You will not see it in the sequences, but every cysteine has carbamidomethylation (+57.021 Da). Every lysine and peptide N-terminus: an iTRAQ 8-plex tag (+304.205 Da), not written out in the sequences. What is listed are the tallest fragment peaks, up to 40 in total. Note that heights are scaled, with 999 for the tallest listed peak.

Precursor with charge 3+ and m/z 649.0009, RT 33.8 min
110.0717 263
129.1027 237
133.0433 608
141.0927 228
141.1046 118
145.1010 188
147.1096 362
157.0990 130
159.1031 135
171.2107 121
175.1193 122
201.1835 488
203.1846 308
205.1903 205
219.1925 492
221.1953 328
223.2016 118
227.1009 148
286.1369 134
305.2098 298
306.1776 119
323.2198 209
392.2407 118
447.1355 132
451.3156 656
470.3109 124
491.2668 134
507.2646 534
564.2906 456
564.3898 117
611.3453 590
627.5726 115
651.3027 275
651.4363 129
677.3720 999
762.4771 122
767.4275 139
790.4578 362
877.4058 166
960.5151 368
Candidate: SN(deam)GLICGGNGVCK (99%)
Molecular formula: C66[13C]14H137N23[15N]2O26S2
Bond coverage: 8 of 12
What each peak is:
- 133.0433: Imm-C(cam)
- 286.1369: int(N(deam)GL)
- 305.2098: whole tag
- 306.1776: y2++
- 392.2407: b1
- 451.3156: y1
- 507.2646: b2
- 564.2906: b3
- 611.3453: y2
- 677.3720: b4
- 767.4275: y4
- 790.4578: b5

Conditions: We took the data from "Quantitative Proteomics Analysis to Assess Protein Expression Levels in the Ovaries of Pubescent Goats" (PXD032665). In terms of species, the sample is from Capra hircus. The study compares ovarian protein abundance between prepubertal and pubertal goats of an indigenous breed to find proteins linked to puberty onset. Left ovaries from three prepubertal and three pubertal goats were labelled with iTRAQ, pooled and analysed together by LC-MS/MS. Conditions of this sample: strain: Anhui white goat; material: ovary; itraq mix: prepubertal and pubertal ovaries. The protease here was trypsin. Acquisition instrument: Q Exactive HF.